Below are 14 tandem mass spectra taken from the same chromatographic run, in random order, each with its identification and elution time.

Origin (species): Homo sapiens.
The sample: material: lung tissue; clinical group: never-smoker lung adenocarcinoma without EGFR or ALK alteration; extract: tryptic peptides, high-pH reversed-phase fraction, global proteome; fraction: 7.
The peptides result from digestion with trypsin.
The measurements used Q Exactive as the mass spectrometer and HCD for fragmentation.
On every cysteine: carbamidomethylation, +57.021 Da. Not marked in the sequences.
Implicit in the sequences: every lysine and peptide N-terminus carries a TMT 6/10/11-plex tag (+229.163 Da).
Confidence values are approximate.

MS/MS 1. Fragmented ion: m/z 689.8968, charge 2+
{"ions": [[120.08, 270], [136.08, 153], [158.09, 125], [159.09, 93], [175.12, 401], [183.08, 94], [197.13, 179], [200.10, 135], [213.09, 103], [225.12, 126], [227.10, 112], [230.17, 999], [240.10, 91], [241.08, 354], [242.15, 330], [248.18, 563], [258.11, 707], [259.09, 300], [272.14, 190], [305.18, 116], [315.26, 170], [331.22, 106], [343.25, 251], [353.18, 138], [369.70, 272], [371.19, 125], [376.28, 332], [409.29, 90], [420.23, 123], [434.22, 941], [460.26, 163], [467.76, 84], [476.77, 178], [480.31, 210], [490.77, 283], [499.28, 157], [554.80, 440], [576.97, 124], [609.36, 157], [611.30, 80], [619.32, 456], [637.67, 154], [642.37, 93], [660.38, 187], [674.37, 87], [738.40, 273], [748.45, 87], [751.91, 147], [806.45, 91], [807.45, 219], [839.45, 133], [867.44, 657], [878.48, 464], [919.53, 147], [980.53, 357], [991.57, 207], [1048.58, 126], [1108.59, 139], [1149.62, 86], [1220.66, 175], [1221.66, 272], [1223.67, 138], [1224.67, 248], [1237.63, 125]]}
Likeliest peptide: TELSFALVNR
ID confidence: 0.99
Peak assignments:
- imm. F, 120.08
- y1-NH3, 158.09
- y1, 175.12
- whole tag, 230.17
- y2-NH3, 272.14
- b1, 331.22
- b2, 460.26
- b4-H2O, 642.37
- b4, 660.38
- y7, 806.45
- b5, 807.45
- b6, 878.48
- y8, 919.53
- b7, 991.57
- y9, 1048.58
RT (min): 152.6

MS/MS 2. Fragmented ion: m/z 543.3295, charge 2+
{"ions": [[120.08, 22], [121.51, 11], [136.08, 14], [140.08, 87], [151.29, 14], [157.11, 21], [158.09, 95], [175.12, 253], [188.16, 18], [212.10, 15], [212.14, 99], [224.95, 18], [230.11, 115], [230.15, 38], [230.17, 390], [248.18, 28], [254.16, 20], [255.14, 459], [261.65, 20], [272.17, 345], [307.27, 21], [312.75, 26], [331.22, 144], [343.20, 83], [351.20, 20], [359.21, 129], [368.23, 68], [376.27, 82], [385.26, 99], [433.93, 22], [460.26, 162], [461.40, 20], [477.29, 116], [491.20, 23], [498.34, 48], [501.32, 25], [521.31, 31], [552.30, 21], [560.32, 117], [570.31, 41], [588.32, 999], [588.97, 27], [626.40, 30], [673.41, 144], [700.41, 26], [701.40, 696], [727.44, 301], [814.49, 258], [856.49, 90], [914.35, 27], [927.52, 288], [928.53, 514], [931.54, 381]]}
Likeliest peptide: ETQILPR
ID confidence: 0.99
Peak assignments:
- y1-H2O, 157.11
- y1-NH3, 158.09
- y1, 175.12
- internal-TQ-H2O, 212.10
- internal-TQ, 230.11
- whole tag, 230.17
- y2-H2O, 254.16
- y2-NH3, 255.14
- y2, 272.17
- a1, 331.22
- internal-TQI, 343.20
- b1, 359.21
- y3-NH3, 368.23
- y3, 385.26
- b2, 460.26
- y4, 498.34
- a3, 560.32
- b3-H2O, 570.31
- b3, 588.32
- y5, 626.40
- a4, 673.41
- b4, 701.40
- y6, 727.44
- b5, 814.49
RT (min): 110.0

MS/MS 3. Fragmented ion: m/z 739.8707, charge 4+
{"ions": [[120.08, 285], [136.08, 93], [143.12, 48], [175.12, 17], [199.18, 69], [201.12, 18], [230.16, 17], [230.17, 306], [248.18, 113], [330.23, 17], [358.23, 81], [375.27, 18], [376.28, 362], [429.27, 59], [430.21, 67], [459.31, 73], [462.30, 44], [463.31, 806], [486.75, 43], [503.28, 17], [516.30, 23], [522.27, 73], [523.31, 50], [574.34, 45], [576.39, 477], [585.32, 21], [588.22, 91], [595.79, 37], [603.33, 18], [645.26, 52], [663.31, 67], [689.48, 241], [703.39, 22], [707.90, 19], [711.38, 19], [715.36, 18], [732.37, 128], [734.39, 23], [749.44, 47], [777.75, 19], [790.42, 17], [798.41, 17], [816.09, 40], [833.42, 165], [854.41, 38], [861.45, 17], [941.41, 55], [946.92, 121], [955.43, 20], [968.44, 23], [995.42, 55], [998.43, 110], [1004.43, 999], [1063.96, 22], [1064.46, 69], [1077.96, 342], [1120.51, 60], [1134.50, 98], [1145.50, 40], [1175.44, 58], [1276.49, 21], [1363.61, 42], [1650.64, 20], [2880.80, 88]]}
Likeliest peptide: QASSETPGCTDRGNSDDFILISK
ID confidence: 0.99
Peak assignments:
- imm. F, 120.08
- internal-IS, 201.12
- whole tag, 230.17
- a1, 330.23
- b1, 358.23
- y1, 376.28
- b2, 429.27
- y2, 463.31
- b3, 516.30
- y3, 576.39
- b4-H2O, 585.32
- b4, 603.33
- y4, 689.48
- b5, 732.37
- b6, 833.42
- b16(2+), 946.92
- b17-H2O(2+), 995.42
- b17(2+), 1004.43
- b18(2+), 1077.96
- b19(2+), 1134.50
- b11, 1363.61
RT (min): 142.2

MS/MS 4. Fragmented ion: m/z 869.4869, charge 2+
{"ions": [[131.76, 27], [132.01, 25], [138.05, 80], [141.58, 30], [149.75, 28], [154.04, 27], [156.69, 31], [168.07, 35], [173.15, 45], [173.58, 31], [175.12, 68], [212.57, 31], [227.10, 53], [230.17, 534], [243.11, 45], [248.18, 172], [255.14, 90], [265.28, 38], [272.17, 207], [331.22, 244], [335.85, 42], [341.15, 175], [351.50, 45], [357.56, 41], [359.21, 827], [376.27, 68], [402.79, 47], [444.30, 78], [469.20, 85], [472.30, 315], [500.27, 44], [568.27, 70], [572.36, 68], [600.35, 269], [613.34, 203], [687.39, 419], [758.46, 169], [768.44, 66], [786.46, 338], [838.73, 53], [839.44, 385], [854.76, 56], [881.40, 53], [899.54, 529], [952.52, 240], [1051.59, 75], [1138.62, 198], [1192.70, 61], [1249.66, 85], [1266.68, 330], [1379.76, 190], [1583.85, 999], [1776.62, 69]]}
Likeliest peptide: EIQSVLPENQVPR
ID confidence: 0.99
Peak assignments:
- y1, 175.12
- internal-PE, 227.10
- whole tag, 230.17
- internal-NQ, 243.11
- y2-NH3, 255.14
- y2, 272.17
- a1, 331.22
- internal-PEN, 341.15
- b1, 359.21
- a2, 444.30
- internal-PENQ, 469.20
- b2, 472.30
- internal-PENQV, 568.27
- a3, 572.36
- b3, 600.35
- y5, 613.34
- b4, 687.39
- a5, 758.46
- b5-H2O, 768.44
- b5, 786.46
- y7, 839.44
- b6, 899.54
- y8, 952.52
- y9, 1051.59
- y10, 1138.62
- y11-NH3, 1249.66
- y11, 1266.68
- y12, 1379.76
RT (min): 138.1

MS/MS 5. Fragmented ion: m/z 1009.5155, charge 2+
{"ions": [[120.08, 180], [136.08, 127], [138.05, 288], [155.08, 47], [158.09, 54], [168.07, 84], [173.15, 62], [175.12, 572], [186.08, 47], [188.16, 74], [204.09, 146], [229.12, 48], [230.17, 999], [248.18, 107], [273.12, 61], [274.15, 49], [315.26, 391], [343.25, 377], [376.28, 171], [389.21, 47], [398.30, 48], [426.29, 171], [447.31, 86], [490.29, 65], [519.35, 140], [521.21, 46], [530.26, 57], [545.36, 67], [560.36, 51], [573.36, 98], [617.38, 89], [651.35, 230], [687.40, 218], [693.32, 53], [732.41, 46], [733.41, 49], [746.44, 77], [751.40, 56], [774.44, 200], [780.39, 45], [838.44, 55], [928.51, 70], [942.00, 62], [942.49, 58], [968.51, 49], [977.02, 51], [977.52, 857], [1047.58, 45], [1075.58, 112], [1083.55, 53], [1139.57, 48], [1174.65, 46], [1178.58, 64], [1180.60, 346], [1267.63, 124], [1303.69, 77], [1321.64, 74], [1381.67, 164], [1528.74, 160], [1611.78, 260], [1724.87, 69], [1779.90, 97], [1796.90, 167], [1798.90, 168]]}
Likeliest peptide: LM(ox)FNSPGFVEYVVDR
ID confidence: 0.99
Peak assignments:
- imm. F, 120.08
- imm. Y, 136.08
- y1-NH3, 158.09
- y1, 175.12
- whole tag, 230.17
- y2-NH3, 273.12
- a1, 315.26
- b1, 343.25
- y3, 389.21
- b2-CH4SO, 426.29
- b2, 490.29
- internal-PGFVE, 530.26
- b3-CH4SO, 573.36
- y5, 651.35
- b4-CH4SO, 687.40
- internal-PGFVEY, 693.32
- b4, 751.40
- b5-CH4SO, 774.44
- y6, 780.39
- b5, 838.44
- b7-CH4SO, 928.51
- prec-CH4SO(2+), 977.52
- b8-CH4SO, 1075.58
- y9, 1083.55
- b8, 1139.57
- b9-CH4SO, 1174.65
- y10, 1180.60
- y11, 1267.63
- b10-CH4SO, 1303.69
- y12, 1381.67
- y13, 1528.74
- y14-CH4SO, 1611.78
RT (min): 169.9

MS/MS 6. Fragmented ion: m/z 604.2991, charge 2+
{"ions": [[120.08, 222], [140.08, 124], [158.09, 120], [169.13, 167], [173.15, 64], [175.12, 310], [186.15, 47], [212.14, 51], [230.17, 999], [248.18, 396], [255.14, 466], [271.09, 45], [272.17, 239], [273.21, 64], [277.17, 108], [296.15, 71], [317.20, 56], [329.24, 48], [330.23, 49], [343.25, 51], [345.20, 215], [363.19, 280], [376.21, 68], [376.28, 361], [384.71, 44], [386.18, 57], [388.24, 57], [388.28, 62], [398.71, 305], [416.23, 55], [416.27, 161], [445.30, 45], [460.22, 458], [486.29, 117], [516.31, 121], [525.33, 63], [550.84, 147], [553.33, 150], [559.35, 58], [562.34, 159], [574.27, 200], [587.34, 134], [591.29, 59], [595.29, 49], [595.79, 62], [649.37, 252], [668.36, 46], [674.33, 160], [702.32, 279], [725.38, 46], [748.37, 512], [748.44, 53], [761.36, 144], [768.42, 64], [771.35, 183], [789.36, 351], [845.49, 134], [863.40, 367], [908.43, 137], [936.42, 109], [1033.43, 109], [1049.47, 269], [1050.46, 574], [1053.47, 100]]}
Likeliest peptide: DDNQSFPR
ID confidence: 0.99
Peak assignments:
- imm. F, 120.08
- y1-NH3, 158.09
- y1, 175.12
- whole tag, 230.17
- y2-NH3, 255.14
- y2, 272.17
- a1, 317.20
- b1, 345.20
- b2, 460.22
- b3, 574.27
- prec-H2O(2+), 595.29
- prec-NH3(2+), 595.79
- a4, 674.33
- b4, 702.32
- y6, 748.37
- a5, 761.36
- b5-H2O, 771.35
- b5, 789.36
- y7, 863.40
- a6, 908.43
- b6, 936.42
RT (min): 93.8

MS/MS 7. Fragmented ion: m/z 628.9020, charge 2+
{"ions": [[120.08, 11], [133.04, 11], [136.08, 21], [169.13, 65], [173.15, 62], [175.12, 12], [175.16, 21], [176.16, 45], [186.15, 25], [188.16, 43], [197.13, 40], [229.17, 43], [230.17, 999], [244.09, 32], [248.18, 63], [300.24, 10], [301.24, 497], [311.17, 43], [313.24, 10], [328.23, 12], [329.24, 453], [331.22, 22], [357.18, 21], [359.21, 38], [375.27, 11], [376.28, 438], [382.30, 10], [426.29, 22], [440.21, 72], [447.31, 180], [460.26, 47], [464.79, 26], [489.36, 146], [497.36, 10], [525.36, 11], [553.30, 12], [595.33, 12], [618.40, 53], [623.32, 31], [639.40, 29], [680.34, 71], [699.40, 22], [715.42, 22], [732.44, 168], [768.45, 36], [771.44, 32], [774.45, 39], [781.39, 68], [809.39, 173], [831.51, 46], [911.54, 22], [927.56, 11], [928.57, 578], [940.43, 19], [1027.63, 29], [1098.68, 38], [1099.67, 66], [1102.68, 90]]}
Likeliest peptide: VPVNELK
ID confidence: 0.99
Peak assignments:
- internal-PV-CO, 169.13
- internal-PV, 197.13
- whole tag, 230.17
- internal-NE, 244.09
- a1, 301.24
- internal-PVN, 311.17
- b1, 329.24
- internal-NEL, 357.18
- y1, 376.28
- b2, 426.29
- internal-PVNE, 440.21
- y6(2+), 464.79
- y2, 489.36
- a3, 497.36
- b3, 525.36
- internal-PVNEL, 553.30
- y3, 618.40
- b4, 639.40
- y4-NH3, 715.42
- y4, 732.44
- b5, 768.45
- y5, 831.51
- y6-NH3, 911.54
- y6, 928.57
RT (min): 128.3

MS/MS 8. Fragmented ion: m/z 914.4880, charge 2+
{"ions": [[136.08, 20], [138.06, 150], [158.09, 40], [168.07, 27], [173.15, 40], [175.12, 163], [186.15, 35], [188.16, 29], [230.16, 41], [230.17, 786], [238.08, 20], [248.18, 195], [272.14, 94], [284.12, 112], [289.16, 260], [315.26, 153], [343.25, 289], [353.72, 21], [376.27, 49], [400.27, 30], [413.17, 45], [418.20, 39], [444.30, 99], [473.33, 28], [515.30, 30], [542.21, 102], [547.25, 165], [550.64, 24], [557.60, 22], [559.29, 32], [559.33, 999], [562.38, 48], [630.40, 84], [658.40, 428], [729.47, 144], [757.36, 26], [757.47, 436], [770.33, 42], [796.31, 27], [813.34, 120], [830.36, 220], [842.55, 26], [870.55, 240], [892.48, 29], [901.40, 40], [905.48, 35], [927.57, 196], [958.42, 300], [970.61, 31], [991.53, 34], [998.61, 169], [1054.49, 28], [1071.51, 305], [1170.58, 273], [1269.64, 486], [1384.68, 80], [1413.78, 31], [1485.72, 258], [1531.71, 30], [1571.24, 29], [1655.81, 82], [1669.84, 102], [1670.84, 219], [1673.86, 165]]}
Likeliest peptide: LTDVVIGAPGEEENR
ID confidence: 0.99
Peak assignments:
- y1-NH3, 158.09
- y1, 175.12
- whole tag, 230.17
- y2-NH3, 272.14
- internal-PGE, 284.12
- y2, 289.16
- a1, 315.26
- b1, 343.25
- internal-PGEE, 413.17
- y3, 418.20
- b2, 444.30
- internal-PGEEE, 542.21
- y4, 547.25
- b3, 559.33
- a4, 630.40
- b4, 658.40
- a5, 729.47
- b5, 757.47
- y7-NH3, 813.34
- y7, 830.36
- a6, 842.55
- b6, 870.55
- y8, 901.40
- prec-H2O(2+), 905.48
- b7, 927.57
- y9, 958.42
- a8, 970.61
- b8, 998.61
- y10-NH3, 1054.49
- y10, 1071.51
- y11, 1170.58
- y12, 1269.64
- y13, 1384.68
- y14, 1485.72
RT (min): 147.4

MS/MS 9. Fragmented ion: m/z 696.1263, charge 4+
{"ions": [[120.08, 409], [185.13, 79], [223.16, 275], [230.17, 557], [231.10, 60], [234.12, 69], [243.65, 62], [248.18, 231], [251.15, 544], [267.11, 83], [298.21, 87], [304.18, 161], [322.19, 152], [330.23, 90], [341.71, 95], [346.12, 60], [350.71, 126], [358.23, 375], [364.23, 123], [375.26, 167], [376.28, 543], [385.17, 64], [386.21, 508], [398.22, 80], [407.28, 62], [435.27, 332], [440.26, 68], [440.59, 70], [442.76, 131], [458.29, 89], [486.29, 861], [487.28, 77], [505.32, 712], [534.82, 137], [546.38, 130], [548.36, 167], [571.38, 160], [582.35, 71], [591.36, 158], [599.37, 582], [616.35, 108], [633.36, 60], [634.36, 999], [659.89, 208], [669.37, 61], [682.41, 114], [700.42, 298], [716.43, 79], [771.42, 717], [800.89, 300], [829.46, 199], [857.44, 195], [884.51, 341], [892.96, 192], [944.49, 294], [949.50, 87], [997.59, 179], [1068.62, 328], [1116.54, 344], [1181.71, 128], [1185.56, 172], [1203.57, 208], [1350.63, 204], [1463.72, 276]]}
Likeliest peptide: QQLTEDGDSFLHLAIIHEEK
ID confidence: 0.99
Peak assignments:
- imm. F, 120.08
- internal-LA, 185.13
- internal-LH-CO, 223.16
- whole tag, 230.17
- internal-TE, 231.10
- internal-LH, 251.15
- internal-HE, 267.11
- internal-LAI, 298.21
- internal-HLA, 322.19
- a1, 330.23
- internal-TED, 346.12
- b1, 358.23
- internal-LHL, 364.23
- y1, 376.28
- y4(2+), 386.21
- internal-FLH, 398.22
- internal-LHLA, 435.27
- y9(3+), 440.26
- y9(3+) isotope, 440.59
- y5(2+), 442.76
- a2, 458.29
- b2, 486.29
- y2, 505.32
- y7(2+), 534.82
- a3, 571.38
- b3-NH3, 582.35
- y8(2+), 591.36
- b3, 599.37
- y3-H2O, 616.35
- y3, 634.36
- y9(2+), 659.89
- b4-H2O, 682.41
- b4, 700.42
- y10(2+), 716.43
- y4, 771.42
- b12(2+), 800.89
- b5, 829.46
- b13(2+), 857.44
- y5, 884.51
- b14(2+), 892.96
- b6, 944.49
- b15(2+), 949.50
- y6, 997.59
- y7, 1068.62
- b8, 1116.54
- y8, 1181.71
- b9-H2O, 1185.56
- b9, 1203.57
- b10, 1350.63
- b11, 1463.72
RT (min): 156.2

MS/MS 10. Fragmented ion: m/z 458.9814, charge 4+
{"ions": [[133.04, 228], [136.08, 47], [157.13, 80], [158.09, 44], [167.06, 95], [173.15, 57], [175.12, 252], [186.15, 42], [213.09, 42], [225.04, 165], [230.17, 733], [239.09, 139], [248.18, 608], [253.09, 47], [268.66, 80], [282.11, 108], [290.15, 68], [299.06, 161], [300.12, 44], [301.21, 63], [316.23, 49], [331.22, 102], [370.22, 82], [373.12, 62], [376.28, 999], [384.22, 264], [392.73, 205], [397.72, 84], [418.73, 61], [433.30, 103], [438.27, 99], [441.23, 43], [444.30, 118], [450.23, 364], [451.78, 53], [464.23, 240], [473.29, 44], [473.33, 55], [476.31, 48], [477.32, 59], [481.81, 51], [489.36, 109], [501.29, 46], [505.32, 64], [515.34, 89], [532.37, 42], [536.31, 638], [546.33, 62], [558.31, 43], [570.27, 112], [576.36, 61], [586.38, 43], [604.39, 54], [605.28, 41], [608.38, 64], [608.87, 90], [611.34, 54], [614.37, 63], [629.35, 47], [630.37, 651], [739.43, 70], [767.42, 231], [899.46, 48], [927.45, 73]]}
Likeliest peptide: TIADHCPDSACK
ID confidence: 0.99
Peak assignments:
- imm. C(cam), 133.04
- whole tag, 230.17
- y2(2+), 268.66
- internal-PDS-H2O, 282.11
- internal-PDS, 300.12
- b1, 331.22
- internal-CPD, 373.12
- y1, 376.28
- b5(2+), 384.22
- b2, 444.30
- b6(2+), 464.23
- b3, 515.34
- y2, 536.31
- b8(2+), 570.27
- b4, 630.37
- a5, 739.43
- b5, 767.42
- a6, 899.46
- b6, 927.45
RT (min): 91.9

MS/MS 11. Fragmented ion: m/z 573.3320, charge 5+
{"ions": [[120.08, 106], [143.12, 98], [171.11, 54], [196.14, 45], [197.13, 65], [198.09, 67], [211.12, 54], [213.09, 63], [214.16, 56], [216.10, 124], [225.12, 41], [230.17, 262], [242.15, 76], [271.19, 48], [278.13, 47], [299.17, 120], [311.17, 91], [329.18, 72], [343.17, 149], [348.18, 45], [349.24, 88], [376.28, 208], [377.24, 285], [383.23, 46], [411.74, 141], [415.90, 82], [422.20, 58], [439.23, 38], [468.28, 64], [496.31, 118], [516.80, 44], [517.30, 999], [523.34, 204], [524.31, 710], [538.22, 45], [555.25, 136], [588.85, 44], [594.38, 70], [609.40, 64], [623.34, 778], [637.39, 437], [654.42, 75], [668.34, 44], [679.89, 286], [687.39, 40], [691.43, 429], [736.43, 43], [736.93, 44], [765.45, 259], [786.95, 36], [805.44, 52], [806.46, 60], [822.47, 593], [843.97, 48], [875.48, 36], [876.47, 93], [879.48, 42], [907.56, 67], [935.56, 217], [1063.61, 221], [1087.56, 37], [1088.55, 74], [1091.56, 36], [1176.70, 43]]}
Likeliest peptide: FFLQGIQLNTILPDARDPAFK
ID confidence: 0.99
Peak assignments:
- imm. F, 120.08
- internal-GI-CO, 143.12
- internal-GI, 171.11
- internal-NT-H2O, 198.09
- internal-PD, 213.09
- internal-LQ-CO, 214.16
- internal-NT, 216.10
- whole tag, 230.17
- internal-LQ, 242.15
- internal-LQG, 299.17
- internal-LNT-H2O, 311.17
- internal-LNT, 329.18
- internal-DAR, 343.17
- a1, 349.24
- y1, 376.28
- b1, 377.24
- y9(3+), 415.90
- a2, 496.31
- y7(2+), 517.30
- y2, 523.34
- b2, 524.31
- internal-PDARD, 555.25
- y3, 594.38
- a3, 609.40
- y9(2+), 623.34
- b3, 637.39
- y10(2+), 679.89
- y4, 691.43
- y11(2+), 736.43
- y11(2+) isotope, 736.93
- b4, 765.45
- y12(2+), 786.95
- b5-NH3, 805.44
- y5, 806.46
- b5, 822.47
- y13(2+), 843.97
- a6, 907.56
- b6, 935.56
- b7, 1063.61
- b8, 1176.70
RT (min): 176.0

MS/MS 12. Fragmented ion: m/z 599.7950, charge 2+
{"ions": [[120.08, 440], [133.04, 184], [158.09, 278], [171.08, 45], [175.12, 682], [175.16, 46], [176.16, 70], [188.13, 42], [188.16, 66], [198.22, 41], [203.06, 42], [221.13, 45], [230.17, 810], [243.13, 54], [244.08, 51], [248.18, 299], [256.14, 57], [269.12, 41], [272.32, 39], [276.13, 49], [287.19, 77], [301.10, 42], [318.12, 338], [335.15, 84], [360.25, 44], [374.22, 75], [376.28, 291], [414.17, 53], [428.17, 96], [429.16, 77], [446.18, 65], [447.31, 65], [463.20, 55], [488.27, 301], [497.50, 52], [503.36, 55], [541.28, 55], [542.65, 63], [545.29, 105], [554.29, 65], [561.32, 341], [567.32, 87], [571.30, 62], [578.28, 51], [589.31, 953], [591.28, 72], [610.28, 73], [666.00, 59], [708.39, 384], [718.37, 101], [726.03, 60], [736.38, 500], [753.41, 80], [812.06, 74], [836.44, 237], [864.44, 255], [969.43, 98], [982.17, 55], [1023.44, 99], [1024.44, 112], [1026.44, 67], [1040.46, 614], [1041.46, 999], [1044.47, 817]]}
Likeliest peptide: GSNTFQCR
ID confidence: 0.99
Peak assignments:
- imm. F, 120.08
- imm. C(cam), 133.04
- y1-NH3, 158.09
- y1, 175.12
- whole tag, 230.17
- b1, 287.19
- y2-NH3, 318.12
- y2, 335.15
- b2, 374.22
- y3-NH3, 446.18
- y3, 463.20
- b3, 488.27
- a4, 561.32
- b4-H2O, 571.30
- b4, 589.31
- prec-NH3(2+), 591.28
- y4, 610.28
- a5, 708.39
- b5-H2O, 718.37
- b5, 736.38
- a6, 836.44
- b6, 864.44
RT (min): 82.4

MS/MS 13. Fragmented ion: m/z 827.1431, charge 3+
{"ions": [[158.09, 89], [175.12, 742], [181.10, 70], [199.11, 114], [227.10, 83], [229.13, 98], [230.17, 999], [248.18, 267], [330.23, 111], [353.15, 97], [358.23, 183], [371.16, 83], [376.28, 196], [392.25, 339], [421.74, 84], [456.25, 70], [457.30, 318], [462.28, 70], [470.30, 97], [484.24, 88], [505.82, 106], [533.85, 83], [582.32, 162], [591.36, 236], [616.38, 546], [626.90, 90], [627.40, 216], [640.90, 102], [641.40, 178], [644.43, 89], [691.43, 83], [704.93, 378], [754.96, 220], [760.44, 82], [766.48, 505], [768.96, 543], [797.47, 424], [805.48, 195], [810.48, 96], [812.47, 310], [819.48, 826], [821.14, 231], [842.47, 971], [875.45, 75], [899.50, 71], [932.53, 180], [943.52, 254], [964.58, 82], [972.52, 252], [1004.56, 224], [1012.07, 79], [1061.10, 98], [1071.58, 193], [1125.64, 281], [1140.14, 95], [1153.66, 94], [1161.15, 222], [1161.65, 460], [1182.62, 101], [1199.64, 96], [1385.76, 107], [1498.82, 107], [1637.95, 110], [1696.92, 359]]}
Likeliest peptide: GAVLGRPTLSVQQTPEGSLLAR
ID confidence: 0.99
Peak assignments:
- y1-NH3, 158.09
- y1, 175.12
- internal-PT-H2O, 181.10
- internal-PT, 199.11
- internal-PE, 227.10
- y2-NH3, 229.13
- whole tag, 230.17
- a2, 330.23
- b2, 358.23
- internal-PEGS, 371.16
- b6(2+), 392.25
- y8(2+), 421.74
- b3, 457.30
- internal-PEGSL, 484.24
- b10(2+), 591.36
- y6, 616.38
- b5, 627.40
- b11(2+), 640.90
- b12(2+), 704.93
- b13-NH3(2+), 760.44
- b6-NH3, 766.48
- b13(2+), 768.96
- b14-H2O(2+), 810.48
- b14(2+), 819.48
- prec-H2O(3+), 821.14
- y8, 842.47
- b16(2+), 932.53
- y9, 943.52
- b8-NH3, 964.58
- b18(2+), 1004.56
- y19(2+), 1012.07
- b19(2+), 1061.10
- y10, 1071.58
- y11-NH3, 1182.62
- y11, 1199.64
- y14, 1498.82
- b14, 1637.95
- y16, 1696.92
RT (min): 143.0

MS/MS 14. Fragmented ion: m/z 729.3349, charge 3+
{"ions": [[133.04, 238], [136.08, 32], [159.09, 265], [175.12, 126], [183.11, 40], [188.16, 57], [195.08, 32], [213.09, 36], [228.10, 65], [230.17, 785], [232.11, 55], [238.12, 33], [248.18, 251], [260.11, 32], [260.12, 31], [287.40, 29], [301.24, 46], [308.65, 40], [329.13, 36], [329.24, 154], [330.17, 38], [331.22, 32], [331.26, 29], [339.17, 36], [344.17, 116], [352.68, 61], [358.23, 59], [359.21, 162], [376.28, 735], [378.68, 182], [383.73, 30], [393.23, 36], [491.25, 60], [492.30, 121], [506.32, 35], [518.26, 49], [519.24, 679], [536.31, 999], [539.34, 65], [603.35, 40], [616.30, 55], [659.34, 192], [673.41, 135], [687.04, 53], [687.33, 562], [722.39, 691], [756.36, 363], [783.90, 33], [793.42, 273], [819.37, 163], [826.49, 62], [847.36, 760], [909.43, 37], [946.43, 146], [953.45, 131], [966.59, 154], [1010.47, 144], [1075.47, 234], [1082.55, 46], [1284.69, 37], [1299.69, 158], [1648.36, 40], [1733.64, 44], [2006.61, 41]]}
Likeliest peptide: ECPACVETGCAWCK
ID confidence: 0.99
Peak assignments:
- imm. C(cam), 133.04
- imm. W, 159.09
- whole tag, 230.17
- internal-CV-CO, 232.11
- internal-CV, 260.11
- internal-CPA, 329.13
- a1, 331.22
- b1, 359.21
- y1, 376.28
- a2, 491.25
- b2, 519.24
- y2, 536.31
- b3, 616.30
- a4, 659.34
- b4, 687.33
- y3, 722.39
- y4, 793.42
- a5, 819.37
- b5, 847.36
- b6, 946.43
- y5, 953.45
- y6, 1010.47
- b7, 1075.47
RT (min): 131.4